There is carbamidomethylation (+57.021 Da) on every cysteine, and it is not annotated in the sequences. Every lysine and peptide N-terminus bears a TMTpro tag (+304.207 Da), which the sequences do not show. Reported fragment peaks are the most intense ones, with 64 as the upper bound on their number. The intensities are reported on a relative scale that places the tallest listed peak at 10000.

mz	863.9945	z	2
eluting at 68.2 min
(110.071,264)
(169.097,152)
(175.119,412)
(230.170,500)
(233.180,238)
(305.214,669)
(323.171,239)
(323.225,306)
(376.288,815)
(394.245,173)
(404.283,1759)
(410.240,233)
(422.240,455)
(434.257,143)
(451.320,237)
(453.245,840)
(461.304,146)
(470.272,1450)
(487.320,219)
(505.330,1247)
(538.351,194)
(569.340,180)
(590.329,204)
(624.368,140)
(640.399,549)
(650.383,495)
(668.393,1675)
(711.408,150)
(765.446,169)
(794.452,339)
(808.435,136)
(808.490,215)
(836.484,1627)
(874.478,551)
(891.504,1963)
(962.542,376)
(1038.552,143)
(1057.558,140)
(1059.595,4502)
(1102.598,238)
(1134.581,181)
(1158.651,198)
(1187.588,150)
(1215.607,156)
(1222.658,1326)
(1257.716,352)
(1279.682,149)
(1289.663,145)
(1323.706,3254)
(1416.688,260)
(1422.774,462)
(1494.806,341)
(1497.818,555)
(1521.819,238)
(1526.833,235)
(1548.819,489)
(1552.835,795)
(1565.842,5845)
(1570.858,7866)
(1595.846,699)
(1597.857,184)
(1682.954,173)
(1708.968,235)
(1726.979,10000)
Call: VTYPAPPQVPPTR
Assignment confidence: 0.99
Chemical formula: C74[13C]7H128N18[15N]2O21
Calculated mass: 1725.9738 Da
Mass error: +0.3 ppm
Intensity explained: 62%
Bonds covered: 9 of 12
Protein: Disks large homolog 3 (Dlg3, Q62936)
Species: Rattus norvegicus
Observed mass: 1725.974 Da
Fragment ions:
175.119  y1
470.272  y4
569.340  y5
794.452  y7
891.504  y8
962.542  y9
1059.595  y10
1222.658  y11
1323.706  y12
404.283  b1
505.330  b2
668.393  b3
765.446  b4
836.484  b5
1158.651  b8
1257.716  b9
453.245  y4-NH3
874.478  y8-NH3
487.320  b2-H2O
650.383  b3-H2O
376.288  a1
640.399  a3
808.490  a5
1726.979  precursor
169.097  internal PA
323.171  internal PPQ
422.240  internal PPQV
590.329  internal PAPPQV
305.214  intact tag

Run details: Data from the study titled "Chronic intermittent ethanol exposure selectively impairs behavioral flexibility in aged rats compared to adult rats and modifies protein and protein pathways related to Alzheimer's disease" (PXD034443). Taxon: Rattus norvegicus. Recorded for this sample: material: hippocampus; time: young adult (8 weeks old at start); tmt mix: ethanol gavage and water gavage rats; fraction: 6. The peptides result from digestion with trypsin. The mass spectrometer was Q Exactive HF.